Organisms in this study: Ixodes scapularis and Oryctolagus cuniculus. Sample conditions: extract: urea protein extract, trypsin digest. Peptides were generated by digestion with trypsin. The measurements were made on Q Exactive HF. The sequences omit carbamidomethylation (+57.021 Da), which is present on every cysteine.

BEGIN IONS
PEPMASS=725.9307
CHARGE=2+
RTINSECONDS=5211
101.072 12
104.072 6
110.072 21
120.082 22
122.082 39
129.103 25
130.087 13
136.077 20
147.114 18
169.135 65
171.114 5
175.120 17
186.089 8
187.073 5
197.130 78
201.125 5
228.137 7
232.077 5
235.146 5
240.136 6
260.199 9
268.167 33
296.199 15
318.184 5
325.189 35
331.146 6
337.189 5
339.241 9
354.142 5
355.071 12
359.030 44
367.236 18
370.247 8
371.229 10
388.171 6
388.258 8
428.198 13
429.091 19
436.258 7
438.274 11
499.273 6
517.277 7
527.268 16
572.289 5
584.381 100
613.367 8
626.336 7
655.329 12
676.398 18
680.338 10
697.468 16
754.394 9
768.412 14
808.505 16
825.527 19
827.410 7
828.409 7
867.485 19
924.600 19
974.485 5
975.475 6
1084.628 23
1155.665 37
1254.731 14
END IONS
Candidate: VPVACVQIPVQIK (confidence 99%)
Calculated mass: 1449.8378 Da | Precursor error: +6.3 ppm | Matched intensity: 70% | Bond coverage: 11 of 12 | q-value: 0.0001 | Residues whose order the peaks leave open: P9-V10
Fragment assignments:
101.07: immonium Q
129.10: y1-H2O
130.09: y1-NH3
147.11: y1
169.14: a2
171.11: internal VA
197.13: b2
228.14: internal VQ
232.08: internal AC
260.20: y2
268.17: internal PVA
296.20: b3
325.19: internal PVQ
331.15: internal VAC
339.24: a4
367.24: b4
370.25: y3-H2O
371.23: y3-NH3
388.17: internal CVQ
388.26: y3
428.20: internal PVAC
438.27: internal VQIP
499.27: a5
527.27: b5
584.38: y5
626.34: b6
655.33: internal PVACVQ
676.40: y12++
697.47: y6
754.39: b7
808.51: y7-NH3
825.53: y7
867.49: b8
924.60: y8
1084.63: y9
1155.67: y10
1254.73: y11